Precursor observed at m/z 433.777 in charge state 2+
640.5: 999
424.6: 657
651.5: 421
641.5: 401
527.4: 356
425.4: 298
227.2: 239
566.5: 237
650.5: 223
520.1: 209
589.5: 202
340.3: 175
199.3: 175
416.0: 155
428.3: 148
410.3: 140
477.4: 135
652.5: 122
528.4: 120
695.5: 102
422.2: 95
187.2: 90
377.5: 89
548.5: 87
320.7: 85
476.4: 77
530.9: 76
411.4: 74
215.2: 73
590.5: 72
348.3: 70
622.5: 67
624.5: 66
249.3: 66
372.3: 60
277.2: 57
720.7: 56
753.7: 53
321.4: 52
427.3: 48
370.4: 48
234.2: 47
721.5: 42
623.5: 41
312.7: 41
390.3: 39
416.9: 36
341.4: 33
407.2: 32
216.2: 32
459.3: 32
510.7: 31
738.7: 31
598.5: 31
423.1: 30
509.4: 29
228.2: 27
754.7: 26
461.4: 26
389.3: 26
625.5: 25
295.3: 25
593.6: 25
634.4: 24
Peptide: LLLVGSHK, probability 98%
Mods: none | Chemical formula: C40H71N11O10 | Share of listed intensity explained: 48% | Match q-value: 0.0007
Peak assignments: 199.3 -> a2, 227.2 -> b2, 320.7 -> y6^2, 340.3 -> b3, 377.5 -> y7^2, 410.3 -> y4-H2O, 424.6 -> prec-H2O^2, 428.3 -> y4, 509.4 -> y5-H2O, 527.4 -> y5, 528.4 -> y5 M+1, 622.5 -> y6-H2O, 640.5 -> y6, 641.5 -> y6 M+1, 720.7 -> b7

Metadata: Taxon: Selaginella moellendorffii. Experimental condition: run type: fraction series; material: green tissue; extract: native protein extract, size exclusion chromatography; fraction: SEC fraction 26. The enzyme used for digestion was trypsin. Instrument: Orbitrap Fusion Lumos. Fragments were measured at unit resolution, so match them within 0.5 m/z.